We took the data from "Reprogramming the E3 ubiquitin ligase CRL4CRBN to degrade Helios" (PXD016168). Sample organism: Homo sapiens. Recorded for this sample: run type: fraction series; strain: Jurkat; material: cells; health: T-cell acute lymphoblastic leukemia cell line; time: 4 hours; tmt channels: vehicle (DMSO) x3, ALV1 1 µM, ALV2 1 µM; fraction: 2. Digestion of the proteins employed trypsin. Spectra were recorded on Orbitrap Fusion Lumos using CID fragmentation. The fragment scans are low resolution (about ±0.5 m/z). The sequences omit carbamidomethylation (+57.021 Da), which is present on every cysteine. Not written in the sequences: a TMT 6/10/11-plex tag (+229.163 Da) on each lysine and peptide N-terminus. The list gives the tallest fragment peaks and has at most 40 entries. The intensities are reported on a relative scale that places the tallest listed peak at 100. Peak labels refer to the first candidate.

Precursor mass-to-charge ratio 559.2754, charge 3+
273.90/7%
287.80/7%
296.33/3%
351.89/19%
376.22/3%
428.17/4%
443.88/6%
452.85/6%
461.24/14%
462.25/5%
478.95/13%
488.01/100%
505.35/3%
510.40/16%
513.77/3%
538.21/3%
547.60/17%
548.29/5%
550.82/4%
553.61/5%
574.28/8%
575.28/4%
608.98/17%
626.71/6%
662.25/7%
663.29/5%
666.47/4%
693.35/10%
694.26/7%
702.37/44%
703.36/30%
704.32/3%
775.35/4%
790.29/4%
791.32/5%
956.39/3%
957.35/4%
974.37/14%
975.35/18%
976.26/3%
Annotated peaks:
- 662.25: y5+
- 790.29: y6+
- 974.37: y8+
- 488.01: y8++
- 461.24: b2+
- 574.28: b3+
- 702.37: b4+
- 351.89: b4++
- 443.88: b6++
- 956.39: y8-H2O+
- 957.35: y8-NH3+
- 478.95: y8-H2O++
- 462.25: b2+ 13C
Interpretation: ACLQPSQDPQM[Oxidation]R
Est. probability: 0.99
Close rivals: none
Mods: oxidation on M11; Molecular formula: C65[13C]4H115N20[15N]O23S2; Calculated monoisotopic mass: 1674.8021 Da; Share of listed intensity explained: 54%; Backbone bonds with an ion: 5 of 11; Taxon: Homo sapiens; Order taken from the database: A1-C2, P5-S6, D8-R12